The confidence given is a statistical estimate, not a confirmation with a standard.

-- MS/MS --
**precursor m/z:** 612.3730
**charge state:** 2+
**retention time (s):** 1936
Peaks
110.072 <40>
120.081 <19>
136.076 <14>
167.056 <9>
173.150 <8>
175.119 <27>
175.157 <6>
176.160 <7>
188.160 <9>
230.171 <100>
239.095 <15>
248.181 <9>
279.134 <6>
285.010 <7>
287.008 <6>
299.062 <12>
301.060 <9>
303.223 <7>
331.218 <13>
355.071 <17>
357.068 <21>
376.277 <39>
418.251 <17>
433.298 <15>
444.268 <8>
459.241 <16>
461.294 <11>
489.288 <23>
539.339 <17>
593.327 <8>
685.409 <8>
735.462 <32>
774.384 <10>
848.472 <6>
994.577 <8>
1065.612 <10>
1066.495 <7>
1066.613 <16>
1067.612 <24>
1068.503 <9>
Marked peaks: 376.277 = y1, 539.339 = y2, 735.462 = y4, 331.218 = b1, 418.251 = b2, 489.288 = b3, 685.409 = b5, 848.472 = b6, 303.223 = a1, 461.294 = a3, 136.076 = immonium Y, 230.171 = tag ion
Ranked matches:
1. (tmt)-TSAPVYK(tmt) (firm, 98%)
Modifications: a TMT 6/10/11-plex tag on the N-terminus and a TMT 6/10/11-plex tag on K7
Theoretical neutral mass: 1222.7327 Da
Mass error: -1.0 ppm
Explained intensity: 44%
Bond coverage: 5 of 6
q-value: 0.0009
Source protein: Keratin 18a, tandem duplicate 1 (krt18a.1, I3JRH6)
Position in protein: 42-48
Observed mass: 1222.731 Da

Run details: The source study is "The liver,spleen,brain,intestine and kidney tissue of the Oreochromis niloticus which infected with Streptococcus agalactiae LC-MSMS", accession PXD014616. Source species: Oreochromis niloticus niloticus. Sample conditions: fraction: 5. enzyme=trypsin. The spectra come from Q Exactive, and fragmentation was by HCD.